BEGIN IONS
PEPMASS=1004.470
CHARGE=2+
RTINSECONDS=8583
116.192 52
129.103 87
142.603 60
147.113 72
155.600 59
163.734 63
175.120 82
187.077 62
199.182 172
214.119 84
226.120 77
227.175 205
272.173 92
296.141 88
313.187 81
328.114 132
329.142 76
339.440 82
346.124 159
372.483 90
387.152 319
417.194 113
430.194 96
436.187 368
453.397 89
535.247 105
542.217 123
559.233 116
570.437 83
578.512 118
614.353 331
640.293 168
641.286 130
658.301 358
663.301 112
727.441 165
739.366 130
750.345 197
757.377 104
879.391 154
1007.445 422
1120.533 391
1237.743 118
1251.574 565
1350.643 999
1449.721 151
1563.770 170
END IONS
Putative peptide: ETDVNVVMLQESQVC[+57.0215]EK [very strong]
Modified residues: carbamidomethylation on C15
Share of listed intensity explained: 68%
Backbone bonds with an ion: 13 of 16
Protein match: Nuclear envelope integral membrane protein 1 (NEMP1, O14524)
Position in protein: 44-60
Organism: Homo sapiens
Interpreted peaks: [(147.113, "y1"), (436.187, "y3"), (535.247, "y4"), (663.301, "y5"), (750.345, "y6"), (879.391, "y7"), (1007.445, "y8"), (1120.533, "y9"), (1251.574, "y10"), (1350.643, "y11"), (1449.721, "y12"), (1563.770, "y13"), (346.124, "b3"), (559.233, "b5"), (658.301, "b6"), (757.377, "b7"), (129.103, "y1-H2O"), (328.114, "b3-H2O"), (542.217, "b5-NH3"), (640.293, "b6-H2O"), (641.286, "b6-NH3"), (739.366, "b7-H2O"), (214.119, "int(VN)"), (313.187, "int(VNV)"), (430.194, "int(TDVN)")]

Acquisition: The specimen is from Homo sapiens. Conditions of this sample: strain: HEK293T; material: cells; method: Q Exactive, data-dependent MS/MS. The method of fragmentation was HCD.